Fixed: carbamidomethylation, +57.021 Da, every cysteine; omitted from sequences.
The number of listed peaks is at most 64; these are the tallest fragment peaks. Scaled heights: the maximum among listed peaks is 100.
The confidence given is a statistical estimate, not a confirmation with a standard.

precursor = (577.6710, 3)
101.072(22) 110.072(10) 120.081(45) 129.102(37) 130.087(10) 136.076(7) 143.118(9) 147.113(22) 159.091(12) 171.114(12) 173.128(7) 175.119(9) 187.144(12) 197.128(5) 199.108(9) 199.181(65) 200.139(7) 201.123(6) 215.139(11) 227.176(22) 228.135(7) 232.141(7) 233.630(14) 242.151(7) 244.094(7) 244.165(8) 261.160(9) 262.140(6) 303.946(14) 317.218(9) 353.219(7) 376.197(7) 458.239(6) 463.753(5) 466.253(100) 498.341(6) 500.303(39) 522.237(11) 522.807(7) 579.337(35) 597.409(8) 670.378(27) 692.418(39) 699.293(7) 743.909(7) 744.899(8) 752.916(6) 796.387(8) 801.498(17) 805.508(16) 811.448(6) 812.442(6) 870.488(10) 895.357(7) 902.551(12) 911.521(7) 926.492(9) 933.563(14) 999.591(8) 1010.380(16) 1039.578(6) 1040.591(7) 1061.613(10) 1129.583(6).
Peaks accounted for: 175.119: y1; 232.141: y2; 466.253: y4; 233.630: y4^2; 579.337: y5; 692.418: y6; 805.508: y7; 933.563: y8; 1061.613: y9; 752.916: y13^2; 227.176: b2; 670.378: b6; 926.492: b8; 1039.578: b9; 522.807: y9-NH3^2; 743.909: y13-H2O^2; 199.181: a2; 173.128: int TV-CO; 200.139: int VQ-CO; 201.123: int TV; 228.135: int VQ; 242.151: int LQ; 244.094: int QD; 101.072: imm Q; 110.072: imm H
Assignment: LLQDTVQQLLLPHGR
Certainty: high
Formula: C77H131N23O22 | Calculated monoisotopic mass: 1729.9839 Da | Mass error: +4.2 ppm | Explained intensity: 51% | Bonds covered: 9 of 14 | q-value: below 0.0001 | From protein: Telomerase protein component 1 (Tep1, P97499) | Location: 1157-1171 | Observed mass: 1729.991 Da

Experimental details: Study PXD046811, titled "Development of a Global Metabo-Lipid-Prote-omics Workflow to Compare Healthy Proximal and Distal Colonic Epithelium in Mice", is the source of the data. In terms of species, the sample is from Mus musculus. Conditions of this sample: genotype: wild type; health: healthy. Proteolysis was carried out with trypsin. The fragmentation method was HCD, and the measurements were made on Q Exactive HF-X.